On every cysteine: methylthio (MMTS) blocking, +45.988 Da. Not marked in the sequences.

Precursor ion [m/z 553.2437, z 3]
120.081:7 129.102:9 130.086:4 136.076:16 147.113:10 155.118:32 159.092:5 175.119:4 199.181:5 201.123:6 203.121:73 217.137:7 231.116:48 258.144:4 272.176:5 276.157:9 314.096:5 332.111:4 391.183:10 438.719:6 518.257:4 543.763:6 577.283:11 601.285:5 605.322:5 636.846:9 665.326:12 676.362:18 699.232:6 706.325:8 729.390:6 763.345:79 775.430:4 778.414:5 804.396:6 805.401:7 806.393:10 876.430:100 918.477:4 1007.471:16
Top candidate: CHGSQASYLFQQDK
Confidence: 90%
Mods: only the fixed ones
Chemical formula: C70H104N20O23S2
Theoretical neutral mass: 1656.7025 Da
Backbone bonds with an ion: 4 of 13
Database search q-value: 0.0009
Species: Rattus norvegicus
Neutral mass: 1656.709 Da
Stretches of unproven order: C1-Y8, Q11-D13
Ions assigned: 147.113 -> y1, 518.257 -> y4, 665.326 -> y5, 778.414 -> y6, 129.102 -> y1-H2O, 130.086 -> y1-NH3, 699.232 -> b7-H2O, 120.081 -> F immonium, 136.076 -> Y immonium
Probable co-eluting peptide: VMIGESVDEK, 2+, precursor 553.77. Ions: 231.116 -> b2, 276.157 -> y2, 391.183 -> y3, 577.283 -> y5, 706.325 -> y6, 763.345 -> y7, 876.430 -> y8, 1007.471 -> y9

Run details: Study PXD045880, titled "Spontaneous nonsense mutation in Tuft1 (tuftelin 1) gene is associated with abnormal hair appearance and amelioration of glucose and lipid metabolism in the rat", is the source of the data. Sampled organism(s): Rattus norvegicus. Recorded for this sample: strain: BXH6 recombinant inbred; material: liver; genotype: wild type. The proteins underwent trypsin digestion. Acquisition details: instrument Orbitrap Exploris 480, fragmentation HCD.